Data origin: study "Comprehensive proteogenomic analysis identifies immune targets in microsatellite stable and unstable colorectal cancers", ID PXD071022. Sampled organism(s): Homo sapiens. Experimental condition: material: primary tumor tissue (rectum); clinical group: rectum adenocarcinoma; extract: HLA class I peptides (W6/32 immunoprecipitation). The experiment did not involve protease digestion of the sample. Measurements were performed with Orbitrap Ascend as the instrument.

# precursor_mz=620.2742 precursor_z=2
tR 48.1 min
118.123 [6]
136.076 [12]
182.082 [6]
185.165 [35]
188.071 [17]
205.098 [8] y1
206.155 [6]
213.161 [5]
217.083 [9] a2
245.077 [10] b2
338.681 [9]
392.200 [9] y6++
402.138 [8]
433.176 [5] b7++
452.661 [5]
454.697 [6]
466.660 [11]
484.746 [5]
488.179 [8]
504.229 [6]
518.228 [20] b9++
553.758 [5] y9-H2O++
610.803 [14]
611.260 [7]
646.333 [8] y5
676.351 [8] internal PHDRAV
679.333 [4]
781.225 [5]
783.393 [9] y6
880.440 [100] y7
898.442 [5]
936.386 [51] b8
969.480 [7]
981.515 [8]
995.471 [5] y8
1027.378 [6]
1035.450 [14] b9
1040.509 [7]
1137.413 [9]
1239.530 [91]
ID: DEDPHDRAVW [almost certain]
Elemental formula: C53H74N16O19 | Calculated monoisotopic mass: 1238.5316 Da | Intensity explained: 46% | Bonds covered: 7 of 9 | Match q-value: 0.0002 | Protein's organism: Homo sapiens | Neutral mass: 1238.534 Da | Residues whose order the peaks leave open: D1-E2, D6-R7